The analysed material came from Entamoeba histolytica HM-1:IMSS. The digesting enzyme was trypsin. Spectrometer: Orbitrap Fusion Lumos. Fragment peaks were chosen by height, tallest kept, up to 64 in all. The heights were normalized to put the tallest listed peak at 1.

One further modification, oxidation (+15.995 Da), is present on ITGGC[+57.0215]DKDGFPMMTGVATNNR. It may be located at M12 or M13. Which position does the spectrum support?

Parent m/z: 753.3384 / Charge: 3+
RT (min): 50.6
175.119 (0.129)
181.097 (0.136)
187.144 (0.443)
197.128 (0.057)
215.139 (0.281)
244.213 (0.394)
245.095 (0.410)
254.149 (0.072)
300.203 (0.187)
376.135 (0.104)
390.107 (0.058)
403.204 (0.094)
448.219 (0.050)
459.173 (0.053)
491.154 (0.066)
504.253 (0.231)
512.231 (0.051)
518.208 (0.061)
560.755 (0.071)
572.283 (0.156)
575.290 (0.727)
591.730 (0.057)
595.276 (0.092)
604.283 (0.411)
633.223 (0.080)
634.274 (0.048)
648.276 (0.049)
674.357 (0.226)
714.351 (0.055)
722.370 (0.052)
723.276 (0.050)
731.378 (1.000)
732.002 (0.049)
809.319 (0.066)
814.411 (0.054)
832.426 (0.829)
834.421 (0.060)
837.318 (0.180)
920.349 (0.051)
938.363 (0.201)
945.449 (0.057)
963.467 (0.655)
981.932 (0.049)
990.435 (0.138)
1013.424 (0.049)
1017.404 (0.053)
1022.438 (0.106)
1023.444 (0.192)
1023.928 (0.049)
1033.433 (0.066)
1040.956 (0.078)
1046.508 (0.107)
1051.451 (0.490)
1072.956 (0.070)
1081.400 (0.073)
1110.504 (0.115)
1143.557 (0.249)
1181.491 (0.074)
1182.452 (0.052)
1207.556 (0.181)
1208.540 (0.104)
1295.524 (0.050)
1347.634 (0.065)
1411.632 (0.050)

The location is M12: ITGGC[+57.0215]DKDGFPM[+15.9949]MTGVATNNR. What is seen for b12²⁺ at 648.276 and y9 at 963.467 fits M12 and does not fit M13.

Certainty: 99%
Matched peaks: 175.12 y1, 187.14 a2, 197.13 b2-H2O, 215.14 b2, 245.10 PM[+15.9949] internal, 254.15 b3-H2O, 376.14 PM[+15.9949]M internal, 390.11 GGC[+57.0215]D internal, 403.20 y3, 448.22 KDGF internal, 504.25 y4, 572.28 y11-CH4SO²⁺, 575.29 y5, 595.28 y11-H2O²⁺, 604.28 y11²⁺, 648.28 b12²⁺, 674.36 y6, 714.35 y7-NH3, 731.38 y7, 732.00 parent-CH4SO³⁺, 814.41 y8-H2O, 832.43 y8, 945.45 y9-H2O, 963.47 y9, 990.44 y19-CH4SO²⁺, 1013.42 y19-H2O²⁺, 1022.44 y19²⁺, 1033.43 b10-H2O, 1040.96 y20-CH4SO²⁺, 1046.51 y10-CH4SO, 1051.45 b10, 1072.96 y20²⁺, 1110.50 y10, 1143.56 y11-CH4SO, 1207.56 y11